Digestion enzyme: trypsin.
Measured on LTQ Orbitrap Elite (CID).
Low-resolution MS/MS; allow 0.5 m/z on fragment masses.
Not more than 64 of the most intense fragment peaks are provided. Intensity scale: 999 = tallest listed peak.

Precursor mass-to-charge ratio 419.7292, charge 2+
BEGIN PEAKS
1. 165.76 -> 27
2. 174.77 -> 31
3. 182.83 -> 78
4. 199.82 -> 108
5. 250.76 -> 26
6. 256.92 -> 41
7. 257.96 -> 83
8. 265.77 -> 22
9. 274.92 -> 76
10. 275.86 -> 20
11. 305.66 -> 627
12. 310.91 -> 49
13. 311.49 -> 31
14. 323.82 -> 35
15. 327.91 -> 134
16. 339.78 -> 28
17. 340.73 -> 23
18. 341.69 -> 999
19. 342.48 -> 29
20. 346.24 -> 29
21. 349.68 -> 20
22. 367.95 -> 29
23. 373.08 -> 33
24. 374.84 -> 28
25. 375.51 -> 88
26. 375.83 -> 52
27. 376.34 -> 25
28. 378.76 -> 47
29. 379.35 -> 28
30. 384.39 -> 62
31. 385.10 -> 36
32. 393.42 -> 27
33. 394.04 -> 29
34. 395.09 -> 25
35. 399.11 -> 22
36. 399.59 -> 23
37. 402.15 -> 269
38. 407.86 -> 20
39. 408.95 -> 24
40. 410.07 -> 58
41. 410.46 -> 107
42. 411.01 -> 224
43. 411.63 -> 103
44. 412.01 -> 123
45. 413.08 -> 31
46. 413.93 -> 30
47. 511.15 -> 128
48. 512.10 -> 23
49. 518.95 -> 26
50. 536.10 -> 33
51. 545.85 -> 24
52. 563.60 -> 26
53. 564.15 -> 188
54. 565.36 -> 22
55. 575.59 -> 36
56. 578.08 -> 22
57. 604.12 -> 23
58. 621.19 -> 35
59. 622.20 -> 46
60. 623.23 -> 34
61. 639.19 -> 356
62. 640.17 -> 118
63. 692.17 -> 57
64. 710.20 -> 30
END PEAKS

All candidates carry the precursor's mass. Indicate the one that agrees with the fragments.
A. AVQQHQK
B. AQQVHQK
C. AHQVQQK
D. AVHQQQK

Answer B: AQQVHQK. b and y ions matched to peaks: 6 for A, 10 for B, 5 for C and 6 for D.

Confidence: confident
Peak identities:
274.92 y2
412.01 y3
511.15 y4
639.19 y5
199.82 b2
327.91 b3
564.15 b5
692.17 b6
257.96 y2-NH3
394.04 y3-H2O
622.20 y5-NH3
182.83 b2-NH3
310.91 b3-NH3
410.07 b4-NH3
410.46 precursor-H2O 2+
413.08 y3 13C
512.10 y4 13C
640.17 y5 13C